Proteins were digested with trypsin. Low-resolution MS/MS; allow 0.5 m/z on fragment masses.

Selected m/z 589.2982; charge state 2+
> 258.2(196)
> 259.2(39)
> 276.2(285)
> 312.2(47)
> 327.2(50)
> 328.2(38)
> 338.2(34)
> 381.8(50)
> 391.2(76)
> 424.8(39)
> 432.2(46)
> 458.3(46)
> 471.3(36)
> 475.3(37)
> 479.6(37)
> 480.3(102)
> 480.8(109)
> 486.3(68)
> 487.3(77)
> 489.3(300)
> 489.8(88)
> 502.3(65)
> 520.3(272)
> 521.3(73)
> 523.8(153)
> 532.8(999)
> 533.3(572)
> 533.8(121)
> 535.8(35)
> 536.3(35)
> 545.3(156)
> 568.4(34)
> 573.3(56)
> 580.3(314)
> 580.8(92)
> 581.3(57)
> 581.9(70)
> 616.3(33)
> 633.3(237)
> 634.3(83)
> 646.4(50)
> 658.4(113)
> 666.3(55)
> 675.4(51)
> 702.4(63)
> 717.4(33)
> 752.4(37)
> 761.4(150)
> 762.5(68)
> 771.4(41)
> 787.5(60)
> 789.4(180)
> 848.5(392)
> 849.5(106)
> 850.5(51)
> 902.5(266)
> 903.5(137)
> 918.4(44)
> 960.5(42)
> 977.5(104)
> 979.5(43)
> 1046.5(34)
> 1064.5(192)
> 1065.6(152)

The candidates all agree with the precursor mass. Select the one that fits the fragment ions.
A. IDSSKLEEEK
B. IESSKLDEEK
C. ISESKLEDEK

C: ISESKLEDEK. The number of matched b and y ions is 6 for A, 11 for B and 15 for C.

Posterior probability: 99%
Peak labels: y_2 +EK = 276.2 | y_3 +D = 391.2 | y_4 +E = 520.3 | y_5 +L = 633.3 | y_6 +K = 761.4 | y_7 +S = 848.5 | y_7^2 = 424.8 | y_8 +E = 977.5 | y_8^2 = 489.3 | y_9 +S = 1064.5 | y_9^2 = 532.8 | b_5 = 545.3 | b_6 +L = 658.4 | b_7 +E = 787.5 | b_8 +D = 902.5 | y_2-H2O = 258.2 | y_4-H2O = 502.3 | y_5-NH3 = 616.3 | y_8-NH3 = 960.5 | y_8-H2O^2 = 480.3 | y_9-H2O = 1046.5 | y_9-H2O^2 = 523.8 | b_3-H2O = 312.2 | prec-H2O^2 = 580.3 | y_4+i = 521.3 | y_5+i = 634.3 | y_6+i = 762.5 | y_7+i = 849.5 | b_8+i = 903.5 | y_9+i = 1065.6